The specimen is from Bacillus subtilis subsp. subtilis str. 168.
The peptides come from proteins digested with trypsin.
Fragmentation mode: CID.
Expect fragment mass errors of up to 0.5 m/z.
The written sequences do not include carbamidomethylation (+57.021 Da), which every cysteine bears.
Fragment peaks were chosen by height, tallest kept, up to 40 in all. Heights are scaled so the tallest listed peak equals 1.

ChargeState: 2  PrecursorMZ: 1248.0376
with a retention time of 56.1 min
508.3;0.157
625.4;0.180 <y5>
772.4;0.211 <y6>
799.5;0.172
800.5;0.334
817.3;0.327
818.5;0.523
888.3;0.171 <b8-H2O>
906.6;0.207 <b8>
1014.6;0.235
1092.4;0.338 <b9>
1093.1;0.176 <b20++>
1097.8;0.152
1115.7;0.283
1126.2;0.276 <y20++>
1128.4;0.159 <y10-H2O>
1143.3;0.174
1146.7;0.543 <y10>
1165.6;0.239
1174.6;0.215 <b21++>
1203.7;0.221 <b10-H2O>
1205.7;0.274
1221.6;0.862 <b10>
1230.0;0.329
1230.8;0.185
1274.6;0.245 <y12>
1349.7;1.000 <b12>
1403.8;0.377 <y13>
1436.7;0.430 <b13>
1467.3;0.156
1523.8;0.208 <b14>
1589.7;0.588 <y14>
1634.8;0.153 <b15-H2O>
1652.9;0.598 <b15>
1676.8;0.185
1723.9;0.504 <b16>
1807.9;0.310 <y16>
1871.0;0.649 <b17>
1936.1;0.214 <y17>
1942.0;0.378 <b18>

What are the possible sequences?
- MISDLKSMWEGASSEAFADQYE: 0.99